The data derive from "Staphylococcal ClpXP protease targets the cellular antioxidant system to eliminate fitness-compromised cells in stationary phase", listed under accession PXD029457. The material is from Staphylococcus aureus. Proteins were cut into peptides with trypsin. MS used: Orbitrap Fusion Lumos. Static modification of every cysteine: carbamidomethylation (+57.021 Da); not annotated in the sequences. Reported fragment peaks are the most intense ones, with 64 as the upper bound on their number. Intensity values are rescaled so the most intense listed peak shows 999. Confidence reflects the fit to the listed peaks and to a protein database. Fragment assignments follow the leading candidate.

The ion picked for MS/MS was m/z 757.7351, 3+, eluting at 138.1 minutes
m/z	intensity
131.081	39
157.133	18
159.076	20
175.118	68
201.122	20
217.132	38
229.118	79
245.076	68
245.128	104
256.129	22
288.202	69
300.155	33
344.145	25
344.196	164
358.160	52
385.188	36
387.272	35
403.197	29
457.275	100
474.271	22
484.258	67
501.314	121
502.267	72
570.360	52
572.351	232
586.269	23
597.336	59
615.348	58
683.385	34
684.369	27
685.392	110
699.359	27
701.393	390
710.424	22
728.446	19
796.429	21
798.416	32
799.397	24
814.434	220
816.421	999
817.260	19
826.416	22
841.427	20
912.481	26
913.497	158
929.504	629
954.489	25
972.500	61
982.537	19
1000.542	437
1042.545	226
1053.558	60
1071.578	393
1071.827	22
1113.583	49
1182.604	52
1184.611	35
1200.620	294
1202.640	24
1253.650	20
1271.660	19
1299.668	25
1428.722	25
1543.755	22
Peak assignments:
m/z 175.118: y(1) +R
m/z 288.202: y(2) +I
m/z 387.272: y(3) +V
m/z 501.314: y(4) +N
m/z 572.351: y(5) +A
m/z 701.393: y(6) +E
m/z 816.421: y(7) +D
m/z 929.504: y(8) +L
m/z 1000.542: y(9) +A
m/z 1428.722: y(13)
m/z 1543.755: y(14) +D
m/z 159.076: b(2) +SA
m/z 256.129: b(3) +P
m/z 403.197: b(4) +F
m/z 502.267: b(5) +V
m/z 615.348: b(6) +I
m/z 972.500: b(9) +LDE
m/z 1071.578: b(10) +V
m/z 1200.620: b(11) +E
m/z 1271.660: b(12) +A
m/z 683.385: y(6)-H2O
m/z 684.369: y(6)-NH3
m/z 798.416: y(7)-H2O
m/z 799.397: y(7)-NH3
m/z 912.481: y(8)-NH3
m/z 982.537: y(9)-H2O
m/z 385.188: b(4)-H2O
m/z 484.258: b(5)-H2O
m/z 597.336: b(6)-H2O
m/z 710.424: b(7)-H2O
m/z 954.489: b(9)-H2O
m/z 1053.558: b(10)-H2O
m/z 1182.604: b(11)-H2O
m/z 1253.650: b(12)-H2O
m/z 131.081: a(2)
m/z 474.271: a(5)
m/z 201.122: int(LD-CO)
m/z 217.132: int(PF-CO)
m/z 229.118: int(LD)
m/z 245.076: int(DE)
m/z 245.128: int(PF)
m/z 300.155: int(VEA)
m/z 344.145: int(DEV)
m/z 344.196: int(PFV)
m/z 358.160: int(LDE)
m/z 570.360: int(PFVIL)
m/z 685.392: int(PFVILD)
Peptide: SAPFVILDEVEAALDEANVIR
Estimated confidence: firm, 99%
Next best: none close
Modifications: none; Elemental formula: C101H163N25O34; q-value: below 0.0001